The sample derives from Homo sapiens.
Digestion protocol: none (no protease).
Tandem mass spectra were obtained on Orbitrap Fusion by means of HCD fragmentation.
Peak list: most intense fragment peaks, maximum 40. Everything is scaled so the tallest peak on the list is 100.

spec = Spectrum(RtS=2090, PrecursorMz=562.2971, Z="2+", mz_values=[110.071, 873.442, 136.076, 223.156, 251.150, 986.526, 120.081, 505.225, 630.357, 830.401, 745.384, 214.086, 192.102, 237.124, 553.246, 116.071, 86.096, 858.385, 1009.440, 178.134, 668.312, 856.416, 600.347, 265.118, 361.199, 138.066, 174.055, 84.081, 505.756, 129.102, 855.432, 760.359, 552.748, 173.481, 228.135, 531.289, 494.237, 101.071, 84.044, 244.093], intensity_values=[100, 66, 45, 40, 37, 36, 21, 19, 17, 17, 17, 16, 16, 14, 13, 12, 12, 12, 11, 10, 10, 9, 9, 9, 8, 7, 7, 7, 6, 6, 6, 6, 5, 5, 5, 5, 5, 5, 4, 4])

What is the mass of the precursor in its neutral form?
The value is 1122.580 Da, the product of (m/z − 1.00728) and 2.

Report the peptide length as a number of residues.
9 residues long.

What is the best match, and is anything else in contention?
HLQDVNREL (99%)

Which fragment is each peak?
531.289 (y4), 630.357 (y5), 745.384 (y6), 873.442 (y7), 986.526 (y8), 251.150 (b2), 494.237 (b4), 855.432 (y7-H2O), 856.416 (y7-NH3), 361.199 (b3-H2O), 223.156 (a2), 244.093 (QD internal), 84.044 (imm E-H2O), 86.096 (imm L/I), 101.071 (imm Q), 110.071 (imm H)

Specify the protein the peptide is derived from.
Dynactin subunit 1 (DCTN1, Q14203), residues 526 to 534.